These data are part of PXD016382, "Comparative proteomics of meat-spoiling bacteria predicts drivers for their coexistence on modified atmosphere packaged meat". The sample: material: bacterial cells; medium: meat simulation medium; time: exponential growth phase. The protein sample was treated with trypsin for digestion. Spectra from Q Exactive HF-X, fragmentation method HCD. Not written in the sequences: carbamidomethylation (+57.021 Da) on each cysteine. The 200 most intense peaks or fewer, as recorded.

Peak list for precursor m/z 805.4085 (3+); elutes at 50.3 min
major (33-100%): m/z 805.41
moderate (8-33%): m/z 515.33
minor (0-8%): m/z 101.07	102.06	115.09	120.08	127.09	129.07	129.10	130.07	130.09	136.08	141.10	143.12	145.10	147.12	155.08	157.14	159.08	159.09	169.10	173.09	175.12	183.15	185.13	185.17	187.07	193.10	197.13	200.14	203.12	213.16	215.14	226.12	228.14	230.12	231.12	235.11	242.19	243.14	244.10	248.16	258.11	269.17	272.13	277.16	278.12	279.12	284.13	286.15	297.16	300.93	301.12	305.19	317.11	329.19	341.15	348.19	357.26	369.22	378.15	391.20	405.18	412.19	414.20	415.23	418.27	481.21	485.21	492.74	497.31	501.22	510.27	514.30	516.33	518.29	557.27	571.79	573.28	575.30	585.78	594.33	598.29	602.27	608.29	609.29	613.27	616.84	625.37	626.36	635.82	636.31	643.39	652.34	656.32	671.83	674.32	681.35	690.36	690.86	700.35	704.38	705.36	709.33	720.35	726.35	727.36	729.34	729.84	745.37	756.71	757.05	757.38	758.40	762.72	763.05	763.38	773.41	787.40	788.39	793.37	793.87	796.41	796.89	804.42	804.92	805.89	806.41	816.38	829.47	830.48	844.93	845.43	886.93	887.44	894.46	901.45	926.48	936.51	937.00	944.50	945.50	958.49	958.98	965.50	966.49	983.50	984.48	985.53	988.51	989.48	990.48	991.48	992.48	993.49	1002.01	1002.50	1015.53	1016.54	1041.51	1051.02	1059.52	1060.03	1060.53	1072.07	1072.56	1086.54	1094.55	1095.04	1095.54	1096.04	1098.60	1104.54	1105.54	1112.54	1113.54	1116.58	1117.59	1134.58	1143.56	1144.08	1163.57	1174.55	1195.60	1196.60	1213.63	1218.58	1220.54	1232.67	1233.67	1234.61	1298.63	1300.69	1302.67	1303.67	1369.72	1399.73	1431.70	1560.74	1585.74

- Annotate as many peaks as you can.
  101.07: a2
102.06: imm E
127.09: GP-CO internal
129.07: b2
129.10: y1-H2O
130.09: y1-NH3
141.10: PA-CO internal
145.10: TA-CO internal
147.12: y1
155.08: GP internal
159.08: GT internal
159.09: imm W
169.10: PA internal
173.09: TA internal
187.07: AD internal
200.14: NI-CO internal
226.12: b3
228.14: NI internal
242.19: IK internal
248.16: y2
269.17: a4
284.13: PAD internal
297.16: b4
305.19: y3
317.11: DSN internal
341.15: GPAD internal
369.22: PIGT internal
412.19: b5
415.23: y7^2+
418.27: y4
481.21: b6-H2O
485.21: PADSN internal
497.31: y5-H2O
501.22: ADWQ internal
515.33: y5
516.33: y5 isotope
573.28: KEEW internal
598.29: PADSNI internal
613.27: b7
625.37: y6-H2O
626.36: y6-NH3
643.39: y6
709.33: b8-NH3
726.35: b8
727.36: b8 isotope
762.72: y20^3+
763.05: y20^3+ isotope
793.37: b15^2+
793.87: b15^2+ isotope
829.47: y7
830.48: y7 isotope
844.93: y14^2+
845.43: y14^2+ isotope
926.48: y8-H2O
944.50: y8
945.50: y8 isotope
958.49: y16^2+
958.98: y16^2+ isotope
983.50: b10
1002.01: y17^2+
1002.50: y17^2+ isotope
1015.53: y9
1016.54: y9 isotope
1051.02: y18-NH3^2+
1059.52: y18^2+
1060.03: y18^2+ isotope
1060.53: y18^2+ 2nd isotope
1086.54: y19-NH3^2+
1095.04: y19^2+
1095.54: y19^2+ isotope
1096.04: y19^2+ 2nd isotope
1112.54: b11
1113.54: b11 isotope
1116.58: y10
1117.59: y10 isotope
1134.58: y20-H2O^2+
1143.56: y20^2+
1163.57: y21-NH3^2+
1302.67: y11
1303.67: y11 isotope
1431.70: y12
1585.74: b15

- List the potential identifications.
  AGPADSNIKEEWTADWQPIGTK - 0.99